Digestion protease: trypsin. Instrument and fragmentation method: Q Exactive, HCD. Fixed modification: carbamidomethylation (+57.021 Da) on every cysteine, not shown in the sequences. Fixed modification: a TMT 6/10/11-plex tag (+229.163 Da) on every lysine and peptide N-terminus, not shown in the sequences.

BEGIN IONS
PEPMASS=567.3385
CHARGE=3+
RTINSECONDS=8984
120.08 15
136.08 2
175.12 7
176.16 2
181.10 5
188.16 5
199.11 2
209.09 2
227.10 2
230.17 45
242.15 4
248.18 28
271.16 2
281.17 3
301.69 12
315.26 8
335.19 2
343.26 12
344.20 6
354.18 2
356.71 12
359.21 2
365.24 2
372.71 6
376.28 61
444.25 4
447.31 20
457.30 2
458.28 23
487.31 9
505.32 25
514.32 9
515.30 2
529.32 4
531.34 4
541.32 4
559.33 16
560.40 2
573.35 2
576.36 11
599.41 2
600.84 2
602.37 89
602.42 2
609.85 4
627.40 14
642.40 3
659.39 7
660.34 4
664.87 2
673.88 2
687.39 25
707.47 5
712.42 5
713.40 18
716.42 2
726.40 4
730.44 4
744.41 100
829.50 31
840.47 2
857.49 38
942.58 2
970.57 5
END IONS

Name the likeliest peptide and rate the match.
LDTQGLLQPEK
Confidence in the match: confident, 99%

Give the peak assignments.
199.11 (internal PE-CO) | 209.09 (internal PE-H2O) | 227.10 (internal PE) | 230.17 (whole tag) | 242.15 (internal LQ) | 301.69 (y3 2+) | 315.26 (a1) | 343.26 (b1) | 356.71 (y4-H2O 2+) | 376.28 (y1) | 458.28 (b2) | 487.31 (y2-H2O) | 505.32 (y2) | 531.34 (a3) | 541.32 (b3-H2O) | 559.33 (b3) | 602.37 (y3) | 659.39 (a4) | 687.39 (b4) | 712.42 (y4-H2O) | 713.40 (y4-NH3) | 716.42 (a5) | 726.40 (b5-H2O) | 730.44 (y4) | 744.41 (b5) | 829.50 (a6) | 840.47 (b6-NH3) | 857.49 (b6) | 942.58 (a7) | 970.57 (b7)

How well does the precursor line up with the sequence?
m/z calculated: 567.3380. Resulting error: +0.9 ppm.

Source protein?
Cytochrome P450 3A5 (CYP3A5, P20815), residues 476 to 486.

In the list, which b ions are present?
b1, b2, b3, b4, b5, b6 and b7.

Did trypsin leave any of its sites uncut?
Count: 0.